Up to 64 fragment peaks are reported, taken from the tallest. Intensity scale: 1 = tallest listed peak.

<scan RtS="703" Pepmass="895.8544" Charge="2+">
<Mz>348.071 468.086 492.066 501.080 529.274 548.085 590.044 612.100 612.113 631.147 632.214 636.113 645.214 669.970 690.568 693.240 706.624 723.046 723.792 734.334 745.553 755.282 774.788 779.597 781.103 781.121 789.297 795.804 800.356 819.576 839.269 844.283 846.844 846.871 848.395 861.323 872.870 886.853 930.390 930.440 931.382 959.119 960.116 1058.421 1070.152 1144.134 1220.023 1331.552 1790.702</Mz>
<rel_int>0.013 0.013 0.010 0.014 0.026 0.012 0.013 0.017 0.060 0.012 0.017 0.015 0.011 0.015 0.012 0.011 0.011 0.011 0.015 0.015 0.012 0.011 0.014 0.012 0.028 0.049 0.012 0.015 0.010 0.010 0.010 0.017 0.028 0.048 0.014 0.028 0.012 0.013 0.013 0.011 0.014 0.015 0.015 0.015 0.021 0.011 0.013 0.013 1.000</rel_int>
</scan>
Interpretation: SGAEGDDTGAPHS(ph)PQER, fairly confident
Theoretical neutral mass: 1789.6905 Da | Precursor error: +2.1 ppm | Share of listed intensity explained: 65% | Cleavages seen: 5 of 16 | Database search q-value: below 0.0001 | From protein: HEAT repeat-containing protein 6 (HEATR6, Q6AI08) | Protein's organism: Homo sapiens | Residues the ladder does not order: S1-E4, G5-D7, G9-A10, P11-S13, P14-R17
Assignments:
y_4: 529.27
b_7: 632.21
y_13++: 723.79
precursor-H3PO4++: 846.87
b_10: 861.32
precursor-H2O++: 886.85
y_7: 930.39
y_9: 1058.42
precursor: 1790.70

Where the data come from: The sample under study is from Homo sapiens. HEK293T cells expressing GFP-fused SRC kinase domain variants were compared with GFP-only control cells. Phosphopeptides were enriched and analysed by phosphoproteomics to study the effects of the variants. Recorded for this sample: strain: HEK293T; material: cell lysate; extract: TiO2 phosphopeptide enrichment. Proteins were digested with trypsin.